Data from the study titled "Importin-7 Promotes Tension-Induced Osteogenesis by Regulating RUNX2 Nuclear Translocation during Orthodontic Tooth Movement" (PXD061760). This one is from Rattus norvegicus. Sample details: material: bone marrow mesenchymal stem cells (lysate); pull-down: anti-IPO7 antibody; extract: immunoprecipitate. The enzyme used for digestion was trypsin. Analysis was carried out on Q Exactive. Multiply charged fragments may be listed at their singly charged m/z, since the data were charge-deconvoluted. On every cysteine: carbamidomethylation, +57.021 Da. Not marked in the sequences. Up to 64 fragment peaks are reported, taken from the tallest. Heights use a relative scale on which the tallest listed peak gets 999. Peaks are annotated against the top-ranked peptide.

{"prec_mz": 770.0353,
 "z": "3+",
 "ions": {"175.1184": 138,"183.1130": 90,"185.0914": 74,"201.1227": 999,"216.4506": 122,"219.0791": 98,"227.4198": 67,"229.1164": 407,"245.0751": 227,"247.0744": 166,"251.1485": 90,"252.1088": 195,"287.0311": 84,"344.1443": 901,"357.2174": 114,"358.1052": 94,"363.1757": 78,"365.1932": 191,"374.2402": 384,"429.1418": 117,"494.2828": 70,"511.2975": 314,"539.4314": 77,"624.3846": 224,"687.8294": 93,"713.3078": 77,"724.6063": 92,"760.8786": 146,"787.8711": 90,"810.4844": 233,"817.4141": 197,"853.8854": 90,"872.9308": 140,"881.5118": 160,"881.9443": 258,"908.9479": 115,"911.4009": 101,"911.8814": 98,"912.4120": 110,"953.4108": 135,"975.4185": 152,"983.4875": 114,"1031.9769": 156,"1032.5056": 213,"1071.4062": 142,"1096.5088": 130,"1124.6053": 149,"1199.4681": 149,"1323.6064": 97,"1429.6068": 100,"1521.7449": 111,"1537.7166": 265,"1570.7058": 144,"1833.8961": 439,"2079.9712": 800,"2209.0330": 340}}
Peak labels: no ion series assigned
Interpretation: no peptide assigned
Measured neutral mass: 2307.084 Da